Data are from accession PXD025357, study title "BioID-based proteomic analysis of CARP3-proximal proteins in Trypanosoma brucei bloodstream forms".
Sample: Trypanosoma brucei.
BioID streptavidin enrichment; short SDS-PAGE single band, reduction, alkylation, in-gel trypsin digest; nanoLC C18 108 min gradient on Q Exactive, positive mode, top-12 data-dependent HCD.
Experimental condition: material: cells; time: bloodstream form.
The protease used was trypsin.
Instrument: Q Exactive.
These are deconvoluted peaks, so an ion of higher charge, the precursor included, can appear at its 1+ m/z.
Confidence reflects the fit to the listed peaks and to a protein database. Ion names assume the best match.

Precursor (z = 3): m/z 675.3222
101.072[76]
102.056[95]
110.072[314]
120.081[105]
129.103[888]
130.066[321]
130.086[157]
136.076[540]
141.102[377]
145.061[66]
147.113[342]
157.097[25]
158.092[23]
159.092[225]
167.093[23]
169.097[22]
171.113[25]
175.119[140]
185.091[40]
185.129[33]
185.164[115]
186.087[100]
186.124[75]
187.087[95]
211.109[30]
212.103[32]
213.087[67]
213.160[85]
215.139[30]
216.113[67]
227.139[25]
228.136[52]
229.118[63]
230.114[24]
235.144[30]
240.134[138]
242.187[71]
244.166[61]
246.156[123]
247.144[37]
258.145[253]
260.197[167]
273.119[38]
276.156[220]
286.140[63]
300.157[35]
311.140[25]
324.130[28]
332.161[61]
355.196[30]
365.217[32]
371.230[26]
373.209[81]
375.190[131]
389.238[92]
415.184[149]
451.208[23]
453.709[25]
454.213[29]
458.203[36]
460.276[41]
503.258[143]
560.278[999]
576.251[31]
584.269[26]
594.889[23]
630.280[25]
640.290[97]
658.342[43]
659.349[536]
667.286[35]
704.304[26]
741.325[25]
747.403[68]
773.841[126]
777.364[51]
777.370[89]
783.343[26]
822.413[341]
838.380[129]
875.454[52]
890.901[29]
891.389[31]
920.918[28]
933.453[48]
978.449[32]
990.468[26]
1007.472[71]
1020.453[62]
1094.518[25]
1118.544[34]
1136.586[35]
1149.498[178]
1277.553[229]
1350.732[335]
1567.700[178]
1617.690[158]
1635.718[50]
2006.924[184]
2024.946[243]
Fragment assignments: 147.113 is y1; 276.156 is y2; 389.238 is y3; 460.276 is y4; 747.403 is y6; 875.454 is y7; 1118.544 is y9; 838.380 is y14++; 777.370 is b6; 453.709 is b7++; 1020.453 is b8; 1149.498 is b9; 1277.553 is b10; 1635.718 is b13; 129.103 is y1-H2O; 130.086 is y1-NH3; 258.145 is y2-H2O; 130.066 is y2-NH3++; 371.230 is y3-H2O; 332.161 is b2-NH3; 630.280 is b10-H2O++; 773.841 is b12-H2O++; 1617.690 is b13-H2O; 324.130 is GHE internal; 101.072 is immonium Q; 102.056 is immonium E; 110.072 is immonium H; 120.081 is immonium F; 136.076 is immonium Y; 159.092 is immonium W; 454.213 is b7++ iso1
Peptide: K(cam)YFSGHENEQWTAIEK
Conf.: leaning, 75%
Next best: (cam)-KYFSGHENEQWTAIEK (doubtful, 15%)
Source protein: Variant surface glycoprotein MITAT 1.2 (P26332)
Residues: 325-340